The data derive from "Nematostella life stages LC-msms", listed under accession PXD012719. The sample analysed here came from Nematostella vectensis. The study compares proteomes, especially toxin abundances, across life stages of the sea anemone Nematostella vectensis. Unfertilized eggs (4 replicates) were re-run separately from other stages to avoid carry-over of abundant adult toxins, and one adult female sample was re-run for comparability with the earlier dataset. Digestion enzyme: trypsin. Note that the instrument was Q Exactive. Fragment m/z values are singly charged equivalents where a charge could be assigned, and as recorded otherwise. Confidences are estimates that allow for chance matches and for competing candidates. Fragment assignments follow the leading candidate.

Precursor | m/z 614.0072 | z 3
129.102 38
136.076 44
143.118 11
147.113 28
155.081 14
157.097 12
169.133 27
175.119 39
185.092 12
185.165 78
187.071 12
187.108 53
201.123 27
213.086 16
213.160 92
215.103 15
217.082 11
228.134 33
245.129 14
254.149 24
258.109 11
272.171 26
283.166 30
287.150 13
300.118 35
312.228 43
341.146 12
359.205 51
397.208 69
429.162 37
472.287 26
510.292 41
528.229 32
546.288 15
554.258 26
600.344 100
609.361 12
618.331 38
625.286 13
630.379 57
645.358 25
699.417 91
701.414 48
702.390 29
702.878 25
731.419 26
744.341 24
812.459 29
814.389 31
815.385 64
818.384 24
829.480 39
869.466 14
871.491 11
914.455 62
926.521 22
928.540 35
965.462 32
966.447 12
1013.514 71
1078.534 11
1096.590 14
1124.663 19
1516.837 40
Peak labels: y1-H2O 129.102, y1 147.113, b2 217.082, b4-H2O 429.162, b5-H2O 528.229, y6 630.379, y7 701.414, y16 2+ 812.459, y8 829.480, y9 928.540, y11 1124.663
Putative peptide: DTETVLGPVVQAGIEALK (90%)
Modified residues: none
Calculated monoisotopic mass: 1838.9989 Da
Intensity explained: 18%
Bond coverage: 7 of 17
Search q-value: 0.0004
Neutral mass: 1839.000 Da